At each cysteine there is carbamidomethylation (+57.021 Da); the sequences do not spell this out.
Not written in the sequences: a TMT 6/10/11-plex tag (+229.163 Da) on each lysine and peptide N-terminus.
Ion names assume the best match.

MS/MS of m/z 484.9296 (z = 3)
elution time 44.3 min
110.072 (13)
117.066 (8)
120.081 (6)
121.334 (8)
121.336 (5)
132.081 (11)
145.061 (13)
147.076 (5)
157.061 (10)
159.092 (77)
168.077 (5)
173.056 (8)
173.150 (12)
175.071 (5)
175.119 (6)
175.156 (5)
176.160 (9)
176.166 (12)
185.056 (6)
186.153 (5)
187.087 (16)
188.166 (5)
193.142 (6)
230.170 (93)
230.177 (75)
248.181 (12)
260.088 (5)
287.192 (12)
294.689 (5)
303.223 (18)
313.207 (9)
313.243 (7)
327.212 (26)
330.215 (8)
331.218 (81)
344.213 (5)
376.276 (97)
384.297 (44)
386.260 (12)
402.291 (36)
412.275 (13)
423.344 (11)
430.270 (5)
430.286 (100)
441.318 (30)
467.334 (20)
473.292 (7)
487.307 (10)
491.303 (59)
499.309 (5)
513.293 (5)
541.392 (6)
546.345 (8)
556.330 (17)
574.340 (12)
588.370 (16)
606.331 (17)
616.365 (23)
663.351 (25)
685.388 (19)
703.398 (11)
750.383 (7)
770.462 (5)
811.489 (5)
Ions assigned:
376.276: y1 +K
491.303: y2 +D
606.331: y3 +D
663.351: y4 +G
750.383: y5 +S
331.218: b1 +T
430.286: b2 +V
616.365: b3 +W
703.398: b4 +S
473.292: y2-H2O
412.275: b2-H2O
685.388: b4-H2O
303.223: a1
402.291: a2
588.370: a3
117.066: int(SG-CO)
145.061: int(SG)
147.076: int(SS-CO)
157.061: int(SS-H2O)
173.056: int(GD)
175.071: int(SS)
260.088: int(SGD)
159.092: imm. W
230.170: whole tag
Proposed peptide: TVWSSGDDK
Confidence: 0.99
Calculated monoisotopic mass: 1451.7662 Da
Share of listed intensity explained: 61%
Protein match: Kunitz-type protease inhibitor 2 (SPINT2, O43291)
Neutral mass: 1451.767 Da

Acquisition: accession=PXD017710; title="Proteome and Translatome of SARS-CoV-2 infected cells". The sample originates from Homo sapiens. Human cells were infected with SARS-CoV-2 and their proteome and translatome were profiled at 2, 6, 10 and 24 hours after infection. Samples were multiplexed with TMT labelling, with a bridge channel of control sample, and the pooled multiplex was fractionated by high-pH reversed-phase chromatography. Conditions of this sample: run type: fraction series; material: cells; fraction: 4. Peptides were produced with trypsin as the protease. MS/MS on Q Exactive HF, fragmentation by HCD.